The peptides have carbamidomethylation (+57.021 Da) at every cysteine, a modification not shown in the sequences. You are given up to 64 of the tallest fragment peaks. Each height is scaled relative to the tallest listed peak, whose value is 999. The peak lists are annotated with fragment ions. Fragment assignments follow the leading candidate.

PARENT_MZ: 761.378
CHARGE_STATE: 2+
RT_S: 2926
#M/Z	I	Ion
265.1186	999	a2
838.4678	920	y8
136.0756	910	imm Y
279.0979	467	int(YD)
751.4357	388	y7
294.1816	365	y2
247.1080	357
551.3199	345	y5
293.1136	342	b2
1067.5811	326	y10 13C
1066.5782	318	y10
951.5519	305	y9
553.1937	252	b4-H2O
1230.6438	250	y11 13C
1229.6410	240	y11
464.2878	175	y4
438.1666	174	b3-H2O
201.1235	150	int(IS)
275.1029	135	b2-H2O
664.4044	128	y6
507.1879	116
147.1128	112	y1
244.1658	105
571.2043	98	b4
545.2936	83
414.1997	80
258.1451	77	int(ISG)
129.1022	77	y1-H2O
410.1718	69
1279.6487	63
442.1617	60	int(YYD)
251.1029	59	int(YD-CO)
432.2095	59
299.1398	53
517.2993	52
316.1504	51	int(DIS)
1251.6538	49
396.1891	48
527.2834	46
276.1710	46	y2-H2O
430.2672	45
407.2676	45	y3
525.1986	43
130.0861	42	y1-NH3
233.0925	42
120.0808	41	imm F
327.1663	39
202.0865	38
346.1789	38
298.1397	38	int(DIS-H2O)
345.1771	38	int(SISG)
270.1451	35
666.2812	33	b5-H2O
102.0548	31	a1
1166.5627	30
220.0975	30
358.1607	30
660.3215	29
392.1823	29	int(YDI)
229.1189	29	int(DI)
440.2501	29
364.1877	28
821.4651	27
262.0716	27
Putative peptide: EYYDISSISGIFK
P(correct): 0.99
Alternative assignments: none
Calculated monoisotopic mass: 1520.7399 Da
Bonds covered: 11 of 12
Observed mass: 1520.741 Da
Order taken from the database: E1-Y2

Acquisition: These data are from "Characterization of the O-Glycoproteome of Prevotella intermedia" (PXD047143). The biological material was derived from Prevotella intermedia ATCC 25611 = DSM 20706. The sample was digested using trypsin. These spectra were measured on Orbitrap Fusion Lumos.